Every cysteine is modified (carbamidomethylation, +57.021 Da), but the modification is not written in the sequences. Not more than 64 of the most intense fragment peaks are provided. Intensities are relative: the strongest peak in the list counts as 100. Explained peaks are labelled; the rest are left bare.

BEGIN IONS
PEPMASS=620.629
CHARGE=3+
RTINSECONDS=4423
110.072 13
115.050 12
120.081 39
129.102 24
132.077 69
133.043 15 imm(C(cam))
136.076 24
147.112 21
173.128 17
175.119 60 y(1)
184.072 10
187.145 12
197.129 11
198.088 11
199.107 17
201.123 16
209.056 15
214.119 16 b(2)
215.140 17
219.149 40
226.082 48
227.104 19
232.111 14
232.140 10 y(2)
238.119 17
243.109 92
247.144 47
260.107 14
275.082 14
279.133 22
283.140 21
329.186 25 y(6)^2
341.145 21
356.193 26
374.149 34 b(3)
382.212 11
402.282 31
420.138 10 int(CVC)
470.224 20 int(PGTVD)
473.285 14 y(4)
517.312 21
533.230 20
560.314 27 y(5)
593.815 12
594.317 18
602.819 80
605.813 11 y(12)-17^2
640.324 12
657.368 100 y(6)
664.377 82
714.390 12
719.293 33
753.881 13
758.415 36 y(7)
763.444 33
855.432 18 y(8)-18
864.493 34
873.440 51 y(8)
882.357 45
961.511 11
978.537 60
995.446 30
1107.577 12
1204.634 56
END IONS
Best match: VNCVCPGTVDTPSLQGR (99%)
Modified residues: only the fixed ones; Formula: C75H126N24O27S2; Share of listed intensity explained: 25%; Bond coverage: 9 of 16; From protein: Dehydrogenase/reductase SDR family member 6 (DPMN_040929, A0A9D4CWX6); Protein positions: 171-187
Likely co-fragmented peptide: VFLYADNEDR/2 at m/z 621.29, with 247.144 -> b(2), 533.230 -> y(4), 719.293 -> y(6), 882.357 -> y(7), 995.446 -> y(8)

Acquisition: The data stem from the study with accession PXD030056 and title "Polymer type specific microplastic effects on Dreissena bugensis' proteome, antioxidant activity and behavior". This one is from Dreissena rostriformis bugensis. Conditions of this sample: material: digestive gland. Digested with trypsin. The peptides were measured on Q Exactive HF-X.